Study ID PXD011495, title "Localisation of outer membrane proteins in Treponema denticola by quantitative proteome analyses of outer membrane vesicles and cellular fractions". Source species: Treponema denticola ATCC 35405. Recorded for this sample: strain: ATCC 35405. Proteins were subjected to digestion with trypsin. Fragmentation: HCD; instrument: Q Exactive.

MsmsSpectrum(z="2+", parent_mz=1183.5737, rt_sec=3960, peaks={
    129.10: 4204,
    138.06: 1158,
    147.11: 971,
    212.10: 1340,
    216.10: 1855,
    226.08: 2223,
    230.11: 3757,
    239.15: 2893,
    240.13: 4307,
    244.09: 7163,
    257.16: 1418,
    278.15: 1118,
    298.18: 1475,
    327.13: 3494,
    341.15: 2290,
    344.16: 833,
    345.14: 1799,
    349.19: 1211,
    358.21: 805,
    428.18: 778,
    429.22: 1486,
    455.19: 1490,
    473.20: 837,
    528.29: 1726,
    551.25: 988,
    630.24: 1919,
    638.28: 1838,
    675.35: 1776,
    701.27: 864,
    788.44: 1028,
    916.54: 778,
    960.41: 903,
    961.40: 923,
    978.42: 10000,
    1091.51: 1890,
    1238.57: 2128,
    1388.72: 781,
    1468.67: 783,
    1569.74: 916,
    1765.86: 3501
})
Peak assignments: 147.11 y1 | 278.15 y2 | 349.19 y3 | 551.25 y5 | 638.28 y6 | 978.42 y9 | 1091.51 y10 | 1238.57 y11 | 1468.67 y13 | 1569.74 y14 | 1765.86 y16 | 244.09 b2 | 345.14 b3 | 473.20 b4 | 1388.72 b12 | 129.10 y1-H2O | 960.41 y9-H2O | 961.40 y9-NH3 | 226.08 b2-H2O | 327.13 b3-H2O | 455.19 b4-H2O | 216.10 a2 | 212.10 int. PN | 230.11 int. TQ | 257.16 int. QK | 298.18 int. PVT | 341.15 int. PNE | 358.21 int. TQK | 428.18 int. PNES | 429.22 int. PVTM | 528.29 int. PVTMV | 630.24 int. PNESSD | 675.35 int. PVTMVF
Top candidate: NETQKPVTMVFLPNESSDAMK - very strong
Modifications: none
Monoisotopic mass: 2365.1294 Da
Intensity explained: 85%
Cleavages seen: 14 of 20
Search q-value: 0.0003
From protein: Lipoprotein, putative (TDE_1356, Q73N00)
Residues: 21-41
Protein's organism: Treponema denticola
Order taken from the database: N1-E2, P6-V7, M9-V10, P13-E15, S17-D18